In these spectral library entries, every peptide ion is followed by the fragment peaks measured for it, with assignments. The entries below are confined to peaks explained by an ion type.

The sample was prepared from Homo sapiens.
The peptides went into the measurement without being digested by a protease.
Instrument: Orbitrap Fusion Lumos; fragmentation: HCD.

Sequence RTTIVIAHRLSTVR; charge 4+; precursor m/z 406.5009
110.071 : 0.167 (Imm-H)
112.087 : 0.052 (Imm-R-NH3)
157.108 : 0.029 (y1-H2O)
175.119 : 0.172 (y1)
331.209 : 0.078 (a3)
341.193 : 0.067 (b3-H2O)
351.548 : 0.047 (y9^3)
359.203 : 0.340 (b3)
366.230 : 0.055 (y6^2)
426.245 : 0.119 (y7-NH3^2)
434.759 : 0.242 (y7^2)
444.292 : 0.268 (a4)
461.764 : 0.070 (y8-NH3^2)
470.278 : 0.837 (y8^2)
472.287 : 0.646 (b4)
518.308 : 0.079 (y9-NH3^2)
526.820 : 1.000 (y9^2)
543.361 : 0.146 (a5)
571.355 : 0.323 (b5)
575.352 : 0.083 (y5)
576.354 : 0.409 (y10^2)
684.441 : 0.036 (b6)
714.427 : 0.062 (y6-NH3)
851.488 : 0.027 (y7-NH3)
Estimated confidence: 0.99

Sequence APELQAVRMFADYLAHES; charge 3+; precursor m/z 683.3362
110.071 : 1.000 (Imm-H)
120.081 : 0.233 (Imm-F)
136.076 : 0.239 (Imm-Y)
141.102 : 0.527 (a2)
169.097 : 0.448 (b2)
181.108 : 0.065 (int(AH-CO))
199.108 : 0.280 (int(PE-CO))
209.103 : 0.137 (int(AH))
215.139 : 0.079 (int(EL-CO))
217.082 : 0.208 (y2-H2O)
227.102 : 0.569 (int(PE))
242.150 : 0.055 (int(LQ))
243.134 : 0.057 (int(EL))
267.108 : 0.204 (int(HE))
270.145 : 0.048 (a3)
280.129 : 0.070 (b3-H2O)
298.139 : 0.457 (b3)
338.146 : 0.099 (int(AHE))
340.186 : 0.191 (int(PEL))
354.141 : 0.053 (y3-H2O)
372.151 : 0.657 (y3)
383.229 : 0.093 (a4)
411.224 : 0.121 (b4)
433.248 : 0.080 (b8^2)
443.188 : 0.265 (y4)
468.245 : 0.084 (int(PELQ))
539.283 : 0.087 (b5)
556.272 : 0.076 (y5)
572.301 : 0.085 (b10^2)
659.656 : 0.535 (y17^3)
659.990 : 0.771 (y17^3 13C)
665.335 : 0.155 (b12^2)
670.308 : 0.052 (y11^2)
677.660 : 0.093 (p-NH3^3)
719.335 : 0.181 (y6)
746.355 : 0.046 (y13-H2O^2)
746.867 : 0.083 (b13^2)
747.366 : 0.089 (b13^2 13C)
755.361 : 0.286 (y13^2)
803.409 : 0.096 (b14^2)
810.379 : 0.060 (y14-H2O^2)
810.883 : 0.108 (y14-NH3^2)
819.392 : 0.450 (y14^2)
834.362 : 0.100 (y7)
875.932 : 0.565 (y15^2)
905.401 : 0.111 (y8)
931.447 : 0.121 (y16-H2O^2)
940.454 : 0.547 (y16^2)
988.981 : 0.122 (y17^2)
1052.472 : 0.049 (y9)
1492.724 : 0.047 (b13)
1605.810 : 0.052 (b14)
Estimated confidence: 0.99